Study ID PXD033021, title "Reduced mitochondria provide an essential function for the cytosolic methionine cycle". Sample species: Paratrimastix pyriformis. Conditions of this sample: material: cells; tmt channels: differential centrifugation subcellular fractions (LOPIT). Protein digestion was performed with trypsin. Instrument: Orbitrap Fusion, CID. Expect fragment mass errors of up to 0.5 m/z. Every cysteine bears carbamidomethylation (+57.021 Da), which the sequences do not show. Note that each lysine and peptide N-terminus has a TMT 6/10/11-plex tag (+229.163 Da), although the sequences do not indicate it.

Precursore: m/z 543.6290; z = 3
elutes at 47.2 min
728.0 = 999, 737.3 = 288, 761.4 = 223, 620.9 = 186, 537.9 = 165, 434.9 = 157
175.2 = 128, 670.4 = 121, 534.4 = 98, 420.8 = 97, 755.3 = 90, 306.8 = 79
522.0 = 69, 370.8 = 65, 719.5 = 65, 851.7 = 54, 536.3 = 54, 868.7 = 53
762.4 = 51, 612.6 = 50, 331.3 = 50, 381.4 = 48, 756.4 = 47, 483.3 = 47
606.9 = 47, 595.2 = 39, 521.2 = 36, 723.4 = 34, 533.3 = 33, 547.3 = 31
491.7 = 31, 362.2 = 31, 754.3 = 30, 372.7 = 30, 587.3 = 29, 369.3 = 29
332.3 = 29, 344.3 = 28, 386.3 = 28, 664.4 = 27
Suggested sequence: RPEQQPQFVDR
Estimated probability: 99%
Chemical formula: C68[13C]4H114N21[15N]O21
Monoisotopic mass: 1627.8633 Da
Bond coverage: 9 of 10
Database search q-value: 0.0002
Source protein: E3 ubiquitin-protein ligase HERC2 (PAPYR_6903, A0ABQ8UH86)
Organism: Paratrimastix pyriformis
Stretches of unproven order: P2-E3
What each peak is:
mz,ion
175.2,y1
306.8,b3++
370.8,b4++
381.4,y6++
386.3,b1
434.9,b5++
536.3,y4
537.9,precursor-H2O+++
547.3,b7++
620.9,b8++
664.4,y5
670.4,b9++
723.4,b4-NH3
728.0,b10++
761.4,y6
762.4,y6 isotope
868.7,b5